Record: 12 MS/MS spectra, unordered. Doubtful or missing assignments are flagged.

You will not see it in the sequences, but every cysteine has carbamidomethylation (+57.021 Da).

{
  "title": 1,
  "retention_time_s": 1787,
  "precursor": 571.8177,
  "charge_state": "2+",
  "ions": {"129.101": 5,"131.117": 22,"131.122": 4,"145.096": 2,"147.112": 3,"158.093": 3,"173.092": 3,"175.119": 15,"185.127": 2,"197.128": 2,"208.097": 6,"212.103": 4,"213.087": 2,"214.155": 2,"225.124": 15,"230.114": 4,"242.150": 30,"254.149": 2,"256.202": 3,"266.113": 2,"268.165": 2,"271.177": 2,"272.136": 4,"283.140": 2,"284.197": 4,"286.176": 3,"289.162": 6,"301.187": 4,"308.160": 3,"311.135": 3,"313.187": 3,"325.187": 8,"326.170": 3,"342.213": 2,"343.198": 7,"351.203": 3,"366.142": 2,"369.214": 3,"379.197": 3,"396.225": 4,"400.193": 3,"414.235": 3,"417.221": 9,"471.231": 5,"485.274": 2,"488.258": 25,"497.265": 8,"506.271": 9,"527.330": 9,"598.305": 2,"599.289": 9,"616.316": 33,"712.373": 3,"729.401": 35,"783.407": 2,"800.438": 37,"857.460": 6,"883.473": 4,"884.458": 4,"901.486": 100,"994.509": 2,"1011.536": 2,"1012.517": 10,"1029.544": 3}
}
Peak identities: 175.119 [y(1) +R] | 289.162 [y(2) +N] | 417.221 [y(3) +Q] | 488.258 [y(4) +A] | 616.316 [y(5) +Q] | 729.401 [y(6) +L] | 800.438 [y(7) +A] | 901.486 [y(8) +T] | 1029.544 [y(9) +Q] | 242.150 [b(2) +LQ] | 343.198 [b(3) +T] | 414.235 [b(4) +A] | 158.093 [y(1)-NH3] | 272.136 [y(2)-NH3] | 400.193 [y(3)-NH3] | 471.231 [y(4)-NH3] | 599.289 [y(5)-NH3] | 712.373 [y(6)-NH3] | 783.407 [y(7)-NH3] | 883.473 [y(8)-H2O] | 884.458 [y(8)-NH3] | 1011.536 [y(9)-H2O] | 1012.517 [y(9)-NH3] | 506.271 [y(9)-H2O^2+] | 225.124 [b(2)-NH3] | 325.187 [b(3)-H2O] | 326.170 [b(3)-NH3] | 396.225 [b(4)-H2O] | 214.155 [a(2)] | 145.096 [int TA-CO] | 173.092 [int TA] | 185.127 [int AL] | 212.103 [int QT-H2O] | 230.114 [int QT] | 268.165 [int TAL-H2O] | 286.176 [int TAL] | 313.187 [int ALQ]
Sequences that fit:
1. LQTALQAQNR (0.99)
From protein: Spectrin beta chain, non-erythrocytic 5 (SPTBN5, Q9NRC6)
Order not shown by the fragments: none

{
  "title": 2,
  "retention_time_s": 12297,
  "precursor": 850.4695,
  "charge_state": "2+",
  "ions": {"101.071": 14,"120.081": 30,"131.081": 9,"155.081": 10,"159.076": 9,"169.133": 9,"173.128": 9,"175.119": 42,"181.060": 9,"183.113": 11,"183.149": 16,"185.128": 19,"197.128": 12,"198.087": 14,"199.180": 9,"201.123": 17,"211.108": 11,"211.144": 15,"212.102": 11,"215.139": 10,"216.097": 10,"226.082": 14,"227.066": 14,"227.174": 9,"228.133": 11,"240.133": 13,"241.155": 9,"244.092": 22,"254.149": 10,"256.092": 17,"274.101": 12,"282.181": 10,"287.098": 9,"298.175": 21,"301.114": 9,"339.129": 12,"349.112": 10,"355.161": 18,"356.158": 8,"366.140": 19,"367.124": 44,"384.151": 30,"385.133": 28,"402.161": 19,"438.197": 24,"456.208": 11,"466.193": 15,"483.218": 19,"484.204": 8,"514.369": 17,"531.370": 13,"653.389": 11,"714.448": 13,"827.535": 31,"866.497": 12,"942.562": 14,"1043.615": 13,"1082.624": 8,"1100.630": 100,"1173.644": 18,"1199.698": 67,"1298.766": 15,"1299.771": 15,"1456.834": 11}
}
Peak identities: 175.119 [y(1) +R] | 514.369 [y(4) +LLL] | 714.448 [y(6) +AE] | 827.535 [y(7) +I] | 942.562 [y(8) +D] | 1043.615 [y(9) +T] | 1100.630 [y(10) +G] | 1199.698 [y(11) +V] | 1298.766 [y(12) +V] | 1456.834 [y(14) +GT] | 244.092 [b(2) +QN(+0.98)] | 301.114 [b(3) +G] | 402.161 [b(4) +T] | 1082.624 [y(10)-H2O] | 226.082 [b(2)-H2O] | 227.066 [b(2)-NH3] | 384.151 [b(4)-H2O] | 385.133 [b(4)-NH3] | 483.218 [b(5)-H2O] | 484.204 [b(5)-NH3] | 101.071 [a(1)] | 216.097 [a(2)] | 131.081 [int GT-CO] | 159.076 [int GT] | 173.128 [int TV-CO] | 183.113 [int TV-H2O] | 185.128 [int IA] | 199.180 [int LL-CO] | 201.123 [int TV] | 227.174 [int LL] | 256.092 [int N(+0.98)GT-H2O] | 274.101 [int N(+0.98)GT] | 1299.771 [y(12) iso1]
Sequences that fit:
1. QN(+0.98)GTVVGTDIAELLLR (0.95)
From protein: Protein transport protein Sec16A (SEC16A, O15027)
Order not shown by the fragments: Q1-N2, A11-E12

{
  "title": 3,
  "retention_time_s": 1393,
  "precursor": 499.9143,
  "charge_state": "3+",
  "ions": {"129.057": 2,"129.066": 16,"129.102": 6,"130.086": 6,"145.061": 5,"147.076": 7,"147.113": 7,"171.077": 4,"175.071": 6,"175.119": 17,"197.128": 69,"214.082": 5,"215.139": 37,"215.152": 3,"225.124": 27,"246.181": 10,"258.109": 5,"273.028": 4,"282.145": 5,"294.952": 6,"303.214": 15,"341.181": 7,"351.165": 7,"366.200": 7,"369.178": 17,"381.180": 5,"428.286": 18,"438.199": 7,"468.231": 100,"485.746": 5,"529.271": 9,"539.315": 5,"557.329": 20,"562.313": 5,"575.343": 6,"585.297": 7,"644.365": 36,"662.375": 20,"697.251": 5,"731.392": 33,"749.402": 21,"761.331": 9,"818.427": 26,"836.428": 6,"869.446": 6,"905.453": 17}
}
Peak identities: 147.113 [y(1) +K] | 246.181 [y(2) +V] | 575.343 [y(5) +ETV] | 662.375 [y(6) +S] | 749.402 [y(7) +S] | 836.428 [y(8) +S] | 129.102 [y(1)-H2O] | 130.086 [y(1)-NH3] | 428.286 [y(4)-H2O] | 557.329 [y(5)-H2O] | 644.365 [y(6)-H2O] | 731.392 [y(7)-H2O] | 366.200 [y(7)-H2O^2+] | 818.427 [y(8)-H2O] | 905.453 [y(9)-H2O] | 225.124 [b(2)-H2O] | 282.145 [b(3)-H2O] | 369.178 [b(4)-H2O] | 215.139 [a(2)] | 145.061 [int GS] | 147.076 [int SS-CO] | 175.071 [int SS]
Sequences that fit:
1. EIGSSTSSSSETVVK (0.90)
From protein: FERM domain-containing protein 6 (FRMD6, Q96NE9)
Order not shown by the fragments: E1-S7, E11-V13

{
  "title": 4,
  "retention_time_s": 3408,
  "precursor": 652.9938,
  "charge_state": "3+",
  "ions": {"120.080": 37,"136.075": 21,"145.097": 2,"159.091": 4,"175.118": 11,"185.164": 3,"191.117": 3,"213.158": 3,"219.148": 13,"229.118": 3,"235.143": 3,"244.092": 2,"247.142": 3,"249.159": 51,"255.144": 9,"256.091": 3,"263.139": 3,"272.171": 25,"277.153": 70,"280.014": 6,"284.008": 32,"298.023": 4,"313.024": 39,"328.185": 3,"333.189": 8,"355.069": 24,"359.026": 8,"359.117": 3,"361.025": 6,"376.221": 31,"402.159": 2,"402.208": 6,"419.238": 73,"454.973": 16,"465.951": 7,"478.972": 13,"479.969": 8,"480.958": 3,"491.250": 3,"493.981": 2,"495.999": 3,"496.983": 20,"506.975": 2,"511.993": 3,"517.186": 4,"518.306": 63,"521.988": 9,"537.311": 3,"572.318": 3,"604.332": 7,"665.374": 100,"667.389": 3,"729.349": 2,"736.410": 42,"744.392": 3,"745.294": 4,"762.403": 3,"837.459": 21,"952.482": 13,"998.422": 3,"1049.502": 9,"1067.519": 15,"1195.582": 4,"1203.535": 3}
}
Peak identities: 175.118 [y(1) +R] | 272.171 [y(2) +P] | 419.238 [y(3) +F] | 518.306 [y(4) +V] | 665.374 [y(5) +F] | 333.189 [y(5)^2+] | 736.410 [y(6) +A] | 837.459 [y(7) +T] | 952.482 [y(8) +D] | 1067.519 [y(9) +N(+0.98)] | 277.153 [b(2) +IY] | 376.221 [b(3) +V] | 604.332 [b(5) +LD] | 762.403 [b(7) +GT] | 255.144 [y(2)-NH3] | 402.208 [y(3)-NH3] | 1049.502 [y(9)-H2O] | 744.392 [b(7)-H2O] | 249.159 [a(2)] | 185.164 [int VL-CO] | 213.158 [int VL] | 219.148 [int FV-CO] | 229.118 [int LD] | 235.143 [int YV-CO] | 244.092 [int QN(+0.98)] | 247.142 [int FV] | 263.139 [int YV] | 328.185 [int VLD] | 359.117 [int QN(+0.98)D] | 402.159 [int DGTQ] | 491.250 [int YVLD] | 120.080 [Imm-F] | 136.075 [Imm-Y]
Sequences that fit:
1. IYVLDGTQN(+0.98)DTAFVFPR (0.95)
From protein: Olfactomedin-like protein 3 (OLFML3, Q9NRN5)
Order not shown by the fragments: I1-Y2, L4-D5, G6-T7

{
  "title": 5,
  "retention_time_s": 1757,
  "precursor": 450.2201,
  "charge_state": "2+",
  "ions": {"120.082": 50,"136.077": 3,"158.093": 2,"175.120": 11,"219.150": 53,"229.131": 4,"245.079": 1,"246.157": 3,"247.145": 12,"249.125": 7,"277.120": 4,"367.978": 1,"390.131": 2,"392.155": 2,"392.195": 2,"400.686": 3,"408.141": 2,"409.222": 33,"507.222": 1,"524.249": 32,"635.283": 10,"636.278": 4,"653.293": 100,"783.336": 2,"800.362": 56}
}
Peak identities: 175.120 [y(1) +R] | 246.157 [y(2) +A] | 409.222 [y(3) +Y] | 524.249 [y(4) +D] | 653.293 [y(5) +E] | 800.362 [y(6) +F] | 400.686 [y(6)^2+] | 247.145 [b(2) +VF] | 158.093 [y(1)-NH3] | 392.195 [y(3)-NH3] | 507.222 [y(4)-NH3] | 635.283 [y(5)-H2O] | 783.336 [y(6)-NH3] | 219.150 [a(2)] | 245.079 [int ED] | 249.125 [int FE-CO] | 277.120 [int FE] | 390.131 [int EDY-H2O] | 408.141 [int EDY] | 120.082 [Imm-F] | 136.077 [Imm-Y]
Sequences that fit:
1. VFEDYAR (0.99)
From protein: Choline transporter-like protein 5 (SLC44A5, Q8NCS7)
Order not shown by the fragments: none

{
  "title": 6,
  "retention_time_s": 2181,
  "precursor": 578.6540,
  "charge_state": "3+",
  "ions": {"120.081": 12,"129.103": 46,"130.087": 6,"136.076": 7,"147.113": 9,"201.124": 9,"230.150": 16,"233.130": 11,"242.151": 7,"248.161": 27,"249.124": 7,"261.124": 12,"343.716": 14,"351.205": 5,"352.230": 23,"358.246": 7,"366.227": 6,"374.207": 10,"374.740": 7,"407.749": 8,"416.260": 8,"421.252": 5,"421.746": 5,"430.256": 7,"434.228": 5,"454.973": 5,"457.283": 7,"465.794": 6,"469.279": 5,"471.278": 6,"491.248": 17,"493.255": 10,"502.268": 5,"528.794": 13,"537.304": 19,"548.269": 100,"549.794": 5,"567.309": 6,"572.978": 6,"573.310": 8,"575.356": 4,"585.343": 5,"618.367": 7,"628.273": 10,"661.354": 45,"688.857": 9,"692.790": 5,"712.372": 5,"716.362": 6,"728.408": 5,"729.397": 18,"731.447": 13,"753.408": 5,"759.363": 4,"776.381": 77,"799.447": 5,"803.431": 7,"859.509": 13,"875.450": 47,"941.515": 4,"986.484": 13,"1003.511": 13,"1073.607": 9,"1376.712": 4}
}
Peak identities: 147.113 [y(1) +K] | 248.161 [y(2) +T] | 434.228 [y(4) +GQ(+0.98)] | 491.248 [y(5) +G] | 548.269 [y(6) +G] | 661.354 [y(7) +I] | 776.381 [y(8) +D] | 875.450 [y(9) +V] | 1003.511 [y(10) +Q] | 1376.712 [y(13) +PYI] | 688.857 [y(13)^2+] | 803.431 [y(15)^2+ +TK] | 230.150 [b(2) +KT] | 358.246 [b(3) +K] | 618.367 [b(5) +PY] | 731.447 [b(6) +I] | 366.227 [b(6)^2+] | 859.509 [b(7) +Q] | 430.256 [b(7)^2+] | 1073.607 [b(9) +VD] | 537.304 [b(9)^2+] | 129.103 [y(1)-H2O] | 130.087 [y(1)-NH3] | 759.363 [y(8)-NH3] | 986.484 [y(10)-NH3] | 493.255 [y(10)-H2O^2+] | 549.794 [y(11)-H2O^2+] | 421.252 [b(7)-H2O^2+] | 421.746 [b(7)-NH3^2+] | 471.278 [b(8)-NH3^2+] | 528.794 [b(9)-NH3^2+] | 572.978 [precursor-NH3^3+] | 233.130 [int PY-CO] | 242.151 [int IQ] | 261.124 [int PY] | 374.207 [int PYI] | 502.268 [int PYIQ] | 716.362 [int PYIQVD] | 136.076 [Imm-Y] | 573.310 [precursor-NH3^3+ iso1]
Sequences that fit:
1. KTKPYIQVDIGGGQ(+0.98)TK (0.99)
From protein: Endoplasmic reticulum chaperone BiP (HSPA5, P11021)
Order not shown by the fragments: P4-Y5, G13-Q14

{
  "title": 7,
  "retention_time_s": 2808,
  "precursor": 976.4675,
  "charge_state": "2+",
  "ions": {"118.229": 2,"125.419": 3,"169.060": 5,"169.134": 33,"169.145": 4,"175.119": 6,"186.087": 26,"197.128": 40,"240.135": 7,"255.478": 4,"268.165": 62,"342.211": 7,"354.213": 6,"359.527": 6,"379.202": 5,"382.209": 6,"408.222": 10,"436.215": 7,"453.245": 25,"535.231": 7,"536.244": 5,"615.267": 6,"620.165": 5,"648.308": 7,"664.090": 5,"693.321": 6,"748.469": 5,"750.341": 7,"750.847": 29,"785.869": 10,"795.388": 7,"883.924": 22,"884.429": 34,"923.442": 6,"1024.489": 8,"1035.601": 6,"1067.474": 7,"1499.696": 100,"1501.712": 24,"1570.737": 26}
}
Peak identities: 175.119 [y(1) +R] | 535.231 [y(4) +MND] | 648.308 [y(5) +L] | 795.388 [y(6) +F] | 923.442 [y(7) +Q] | 1024.489 [y(8) +T] | 1499.696 [y(12)] | 1570.737 [y(13) +A] | 785.869 [y(13)^2+] | 883.924 [y(15)^2+ +PV] | 186.087 [b(2) +GQ] | 382.209 [b(4) +PV] | 453.245 [b(5) +A] | 169.060 [b(2)-NH3] | 436.215 [b(5)-NH3] | 354.213 [a(4)] | 169.134 [int PV-CO] | 197.128 [int PV] | 268.165 [int PVA] | 884.429 [y(15)^2+ iso1]
Sequences that fit:
1. GQPVAPYNTTQFLMNDR (0.99)
From protein: Protein HEXIM2 (HEXIM2, Q96MH2)
Order not shown by the fragments: G1-Q2, P3-V4, P6-T9, M14-D16

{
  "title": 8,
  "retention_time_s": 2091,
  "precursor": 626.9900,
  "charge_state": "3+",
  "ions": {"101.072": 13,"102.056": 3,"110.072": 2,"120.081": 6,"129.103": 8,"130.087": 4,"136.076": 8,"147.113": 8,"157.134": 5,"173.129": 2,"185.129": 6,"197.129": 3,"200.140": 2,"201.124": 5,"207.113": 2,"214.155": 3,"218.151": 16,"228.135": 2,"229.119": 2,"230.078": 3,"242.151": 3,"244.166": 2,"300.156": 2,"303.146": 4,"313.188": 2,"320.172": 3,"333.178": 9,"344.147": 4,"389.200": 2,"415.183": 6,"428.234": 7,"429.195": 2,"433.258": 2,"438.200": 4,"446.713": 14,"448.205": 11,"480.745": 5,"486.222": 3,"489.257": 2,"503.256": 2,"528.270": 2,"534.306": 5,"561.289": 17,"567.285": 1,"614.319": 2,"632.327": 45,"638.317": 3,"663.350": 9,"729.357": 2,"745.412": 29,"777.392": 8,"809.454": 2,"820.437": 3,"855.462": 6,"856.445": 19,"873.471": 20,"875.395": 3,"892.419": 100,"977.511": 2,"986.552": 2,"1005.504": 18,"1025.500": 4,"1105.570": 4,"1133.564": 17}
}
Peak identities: 147.113 [y(1) +K] | 218.151 [y(2) +A] | 333.178 [y(3) +D] | 448.205 [y(4) +D] | 561.289 [y(5) +L] | 632.327 [y(6) +A] | 745.412 [y(7) +I] | 873.471 [y(8) +Q] | 986.552 [y(9) +I] | 320.172 [b(2) +YR] | 433.258 [b(3) +I] | 534.306 [b(4) +T] | 663.350 [b(5) +E] | 777.392 [b(6) +N] | 389.200 [b(6)^2+] | 892.419 [b(7) +D] | 446.713 [b(7)^2+] | 1005.504 [b(8) +I] | 503.256 [b(8)^2+] | 1133.564 [b(9) +Q] | 567.285 [b(9)^2+] | 129.103 [y(1)-H2O] | 130.087 [y(1)-NH3] | 200.140 [y(2)-H2O] | 201.124 [y(2)-NH3] | 614.319 [y(6)-H2O] | 855.462 [y(8)-H2O] | 856.445 [y(8)-NH3] | 428.234 [y(8)-H2O^2+] | 303.146 [b(2)-NH3] | 875.395 [b(7)-NH3] | 438.200 [b(7)-NH3^2+] | 977.511 [a(8)] | 1105.570 [a(9)] | 157.134 [int IA-CO] | 185.129 [int IA] | 214.155 [int IQ-CO] | 229.119 [int DI] | 230.078 [int ND] | 242.151 [int IQ] | 300.156 [int ALD] | 313.188 [int QIA] | 344.147 [int LDD] | 415.183 [int ALDD] | 101.072 [Imm-Q] | 102.056 [Imm-E] | 136.076 [Imm-Y]
Sequences that fit:
1. YRITENDIQIALDDAK via the M+1 peak (0.90)
From protein: Apolipoprotein B-100 (APOB, P04114)
Order not shown by the fragments: Y1-R2

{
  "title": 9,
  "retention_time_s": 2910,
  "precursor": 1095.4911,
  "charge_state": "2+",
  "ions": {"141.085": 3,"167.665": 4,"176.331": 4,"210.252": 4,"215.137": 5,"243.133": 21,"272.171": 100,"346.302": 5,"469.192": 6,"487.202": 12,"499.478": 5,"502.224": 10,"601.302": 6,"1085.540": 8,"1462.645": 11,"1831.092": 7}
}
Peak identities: 272.171 [y(2) +PR] | 502.224 [y(4) +DD] | 1462.645 [y(12)] | 243.133 [b(2) +LE] | 487.202 [b(4) +ED] | 469.192 [b(4)-H2O] | 215.137 [a(2)]
Sequences that fit:
1. LEEDLQDDEIEM(+15.99)LVDDPR (0.90)
From protein: FERM domain-containing protein 6 (FRMD6, Q96NE9)
Order not shown by the fragments: L1-E2, E3-D4, L5-Q6, D7-V14, P17-R18

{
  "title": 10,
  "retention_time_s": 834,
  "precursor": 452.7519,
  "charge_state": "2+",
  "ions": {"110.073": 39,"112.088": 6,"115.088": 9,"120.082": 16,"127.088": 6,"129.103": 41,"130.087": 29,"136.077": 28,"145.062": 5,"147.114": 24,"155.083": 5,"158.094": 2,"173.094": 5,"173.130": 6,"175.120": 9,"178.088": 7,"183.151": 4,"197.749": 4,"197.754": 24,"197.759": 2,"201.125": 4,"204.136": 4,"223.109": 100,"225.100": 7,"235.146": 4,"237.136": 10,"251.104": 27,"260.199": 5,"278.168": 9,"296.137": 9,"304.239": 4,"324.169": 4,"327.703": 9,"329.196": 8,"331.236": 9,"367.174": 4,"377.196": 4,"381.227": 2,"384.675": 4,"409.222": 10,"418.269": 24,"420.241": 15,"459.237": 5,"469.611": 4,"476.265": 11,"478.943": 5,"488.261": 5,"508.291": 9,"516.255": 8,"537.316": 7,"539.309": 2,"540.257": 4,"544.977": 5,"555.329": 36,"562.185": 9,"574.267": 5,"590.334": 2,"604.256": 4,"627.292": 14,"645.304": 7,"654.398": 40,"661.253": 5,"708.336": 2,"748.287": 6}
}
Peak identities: 147.114 [y(1) +K] | 260.199 [y(2) +L] | 331.236 [y(3) +A] | 418.269 [y(4) +S] | 555.329 [y(5) +H] | 278.168 [y(5)^2+] | 654.398 [y(6) +V] | 327.703 [y(6)^2+] | 251.104 [b(2) +SY] | 574.267 [b(5) +VHS] | 645.304 [b(6) +A] | 129.103 [y(1)-H2O] | 130.087 [y(1)-NH3] | 201.125 [y(4)-NH3^2+] | 537.316 [y(5)-H2O] | 627.292 [b(6)-H2O] | 223.109 [a(2)] | 225.100 [int HS] | 237.136 [int VH] | 296.137 [int HSA] | 324.169 [int VHS] | 409.222 [int HSAL] | 110.073 [Imm-H] | 136.077 [Imm-Y]
Sequences that fit:
1. SYVHSALK (0.99)
From protein: Ubiquitin carboxyl-terminal hydrolase 8 (USP8, P40818)
Order not shown by the fragments: S1-Y2

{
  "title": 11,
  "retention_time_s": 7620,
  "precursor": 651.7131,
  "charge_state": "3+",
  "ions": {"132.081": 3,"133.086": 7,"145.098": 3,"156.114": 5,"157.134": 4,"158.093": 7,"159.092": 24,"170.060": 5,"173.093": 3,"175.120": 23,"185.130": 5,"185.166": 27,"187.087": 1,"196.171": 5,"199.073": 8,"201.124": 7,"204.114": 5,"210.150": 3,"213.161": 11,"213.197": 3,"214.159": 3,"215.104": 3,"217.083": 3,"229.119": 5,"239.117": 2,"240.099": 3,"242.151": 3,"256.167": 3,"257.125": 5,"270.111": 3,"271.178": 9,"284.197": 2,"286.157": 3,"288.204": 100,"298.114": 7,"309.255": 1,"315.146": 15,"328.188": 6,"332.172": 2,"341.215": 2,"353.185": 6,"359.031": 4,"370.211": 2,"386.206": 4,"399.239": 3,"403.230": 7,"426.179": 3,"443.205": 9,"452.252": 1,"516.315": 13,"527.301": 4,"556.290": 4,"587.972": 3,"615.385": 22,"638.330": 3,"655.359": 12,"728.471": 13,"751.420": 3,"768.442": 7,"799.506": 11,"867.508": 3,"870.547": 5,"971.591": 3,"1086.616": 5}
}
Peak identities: 175.120 [y(1) +R] | 288.204 [y(2) +L] | 403.230 [y(3) +D] | 516.315 [y(4) +I] | 615.385 [y(5) +V] | 728.471 [y(6) +L] | 799.506 [y(7) +A] | 870.547 [y(8) +A] | 971.591 [y(9) +T] | 1086.616 [y(10) +D] | 213.161 [b(2) +LV] | 399.239 [b(3) +W] | 527.301 [b(4) +Q] | 655.359 [b(5) +Q] | 768.442 [b(6) +L] | 867.508 [b(7) +V] | 158.093 [y(1)-NH3] | 271.178 [y(2)-NH3] | 386.206 [y(3)-NH3] | 638.330 [b(5)-NH3] | 751.420 [b(6)-NH3] | 185.166 [a(2)] | 145.098 [int TA-CO] | 157.134 [int AL-CO] | 173.093 [int TA] | 185.130 [int AL] | 199.073 [int DT-H2O] | 201.124 [int ID-CO] | 215.104 [int VD] | 217.083 [int DT] | 229.119 [int ID] | 242.151 [int QL] | 256.167 [int AAL] | 257.125 [int QQ] | 284.197 [int ALV] | 286.157 [int VW] | 315.146 [int WQ] | 328.188 [int LVD] | 370.211 [int QQL] | 443.205 [int WQQ] | 556.290 [int WQQL] | 159.092 [Imm-W]
Sequences that fit:
1. LVWQQLVDTAALVIDLR (0.99)
From protein: Retinol-binding protein 3 (RBP3, P10745)
Order not shown by the fragments: L1-V2

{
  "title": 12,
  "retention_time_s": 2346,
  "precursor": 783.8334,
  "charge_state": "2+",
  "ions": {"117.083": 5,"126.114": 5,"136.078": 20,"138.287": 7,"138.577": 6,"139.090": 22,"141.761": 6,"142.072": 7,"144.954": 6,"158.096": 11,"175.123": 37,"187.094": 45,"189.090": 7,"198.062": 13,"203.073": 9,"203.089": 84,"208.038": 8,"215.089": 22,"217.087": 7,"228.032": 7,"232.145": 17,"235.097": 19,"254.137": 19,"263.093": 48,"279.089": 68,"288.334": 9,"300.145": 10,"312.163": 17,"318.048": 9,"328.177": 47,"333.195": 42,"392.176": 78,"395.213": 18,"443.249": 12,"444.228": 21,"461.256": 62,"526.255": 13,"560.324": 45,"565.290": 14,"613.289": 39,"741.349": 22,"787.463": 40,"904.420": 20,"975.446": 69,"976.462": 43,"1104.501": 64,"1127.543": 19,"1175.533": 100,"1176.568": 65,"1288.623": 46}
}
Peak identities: 175.123 [y(1) +R] | 232.145 [y(2) +G] | 395.213 [y(3) +Y] | 526.255 [y(4) +M] | 613.289 [y(5) +S] | 741.349 [y(6) +Q] | 904.420 [y(7) +Y] | 975.446 [y(8) +A] | 1104.501 [y(9) +E] | 1175.533 [y(10) +A] | 1288.623 [y(11) +I] | 279.089 [b(2) +M(+15.99)M] | 392.176 [b(3) +I] | 158.096 [y(1)-NH3] | 215.089 [b(2)-CH4SO] | 328.177 [b(3)-CH4SO] | 136.078 [Imm-Y]
Sequences that fit:
1. M(+15.99)MIAEAYQSMYGR (0.50)
2. MM(+15.99)IAEAYQSMYGR (0.35)
From protein: Annexin A10 (ANXA10, Q9UJ72)

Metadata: The biological source of the sample is Homo sapiens. Protease used: trypsin. Precursors were fragmented using HCD.